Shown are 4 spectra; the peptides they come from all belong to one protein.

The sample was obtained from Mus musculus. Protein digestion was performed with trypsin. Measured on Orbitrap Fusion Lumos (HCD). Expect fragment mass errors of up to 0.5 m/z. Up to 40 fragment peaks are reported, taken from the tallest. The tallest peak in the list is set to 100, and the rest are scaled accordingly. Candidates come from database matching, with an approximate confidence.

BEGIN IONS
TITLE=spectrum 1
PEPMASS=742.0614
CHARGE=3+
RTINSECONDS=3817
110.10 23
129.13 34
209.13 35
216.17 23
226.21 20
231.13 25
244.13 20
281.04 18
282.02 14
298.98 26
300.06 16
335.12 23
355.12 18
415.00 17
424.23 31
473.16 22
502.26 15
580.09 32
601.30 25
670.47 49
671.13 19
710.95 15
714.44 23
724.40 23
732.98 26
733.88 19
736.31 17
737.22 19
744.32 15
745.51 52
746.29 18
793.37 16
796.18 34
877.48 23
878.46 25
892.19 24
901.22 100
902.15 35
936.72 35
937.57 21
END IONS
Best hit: SKHAPLTPKEEEYLQAQVR (99%)
Assignments: y4 at 473.16, y5 at 601.30, y6 at 714.44, y7 at 877.48, y12^2 at 745.51, y13^2 at 796.18, y15^2 at 901.22, y16^2 at 936.72, y17^3 at 670.47, b2 at 216.17, b4 at 424.23, y15-H2O^2 at 892.19, b3-H2O at 335.12, imm. H at 110.10

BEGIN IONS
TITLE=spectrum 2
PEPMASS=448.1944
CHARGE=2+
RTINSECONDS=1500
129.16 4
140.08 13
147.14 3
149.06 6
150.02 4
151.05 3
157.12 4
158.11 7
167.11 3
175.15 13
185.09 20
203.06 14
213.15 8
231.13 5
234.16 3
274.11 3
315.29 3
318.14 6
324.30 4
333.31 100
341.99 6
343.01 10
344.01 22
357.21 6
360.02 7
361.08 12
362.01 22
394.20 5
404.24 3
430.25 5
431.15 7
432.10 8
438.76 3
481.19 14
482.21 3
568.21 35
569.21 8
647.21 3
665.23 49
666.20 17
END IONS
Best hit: ETPSSC[Carbamidomethyl]SK (99%)
Assignments: y1 at 147.14, y2 at 234.16, y3 at 394.20, y4 at 481.19, y5 at 568.21, y6 at 665.23, y6^2 at 333.31, b2 at 231.13, y1-H2O at 129.16, y6-H2O at 647.21, b2-H2O at 213.15, a2 at 203.06, y4+i at 482.21, y5+i at 569.21, y6+i at 666.20

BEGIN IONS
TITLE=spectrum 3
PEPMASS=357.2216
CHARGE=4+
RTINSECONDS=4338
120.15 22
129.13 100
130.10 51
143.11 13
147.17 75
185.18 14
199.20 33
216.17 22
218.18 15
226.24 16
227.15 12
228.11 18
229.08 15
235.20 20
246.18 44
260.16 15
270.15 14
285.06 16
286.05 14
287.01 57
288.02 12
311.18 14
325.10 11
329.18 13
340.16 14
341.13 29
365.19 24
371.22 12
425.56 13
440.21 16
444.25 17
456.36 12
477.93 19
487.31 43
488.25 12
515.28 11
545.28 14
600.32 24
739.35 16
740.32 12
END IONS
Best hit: SKLDAPKVDLLVK (99%)
Assignments: y1 at 147.17, y2 at 246.18, y8^2 at 456.36, b2 at 216.17, b3 at 329.18, b4 at 444.25, b5 at 515.28, b7^2 at 371.22, b9^2 at 477.93, y1-H2O at 129.13, b2-NH3 at 199.20, b3-H2O at 311.18, a5 at 487.31

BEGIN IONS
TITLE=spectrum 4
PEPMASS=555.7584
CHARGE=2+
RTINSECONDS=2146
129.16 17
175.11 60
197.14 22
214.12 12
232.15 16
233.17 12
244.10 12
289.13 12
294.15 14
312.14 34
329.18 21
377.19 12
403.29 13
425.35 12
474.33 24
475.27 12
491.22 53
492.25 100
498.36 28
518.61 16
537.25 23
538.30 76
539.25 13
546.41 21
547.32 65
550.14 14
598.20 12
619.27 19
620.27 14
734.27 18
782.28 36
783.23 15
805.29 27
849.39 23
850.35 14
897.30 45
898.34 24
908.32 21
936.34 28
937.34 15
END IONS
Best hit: GRDYQNAMR (99%)
Assignments: y1 at 175.11, y3 at 377.19, y4 at 491.22, y5 at 619.27, y6 at 782.28, y7 at 897.30, b2 at 214.12, b3 at 329.18, b4 at 492.25, b6 at 734.27, b7 at 805.29, b7^2 at 403.29, b8 at 936.34, y2-NH3 at 289.13, b2-NH3 at 197.14, b3-NH3 at 312.14, a8 at 908.32, y6+i at 783.23, y7+i at 898.34, b8+i at 937.34

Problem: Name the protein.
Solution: DNA (cytosine-5)-methyltransferase 3-like (Dnmt3l, Q9CWR8).

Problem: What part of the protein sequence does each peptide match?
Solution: ETPSSCSK (5-12), GRDYQNAMR (350-358), SKHAPLTPKEEEYLQAQVR (368-386), SKLDAPKVDLLVK (389-401).

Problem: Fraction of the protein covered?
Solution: 49 of 421 residues (12%).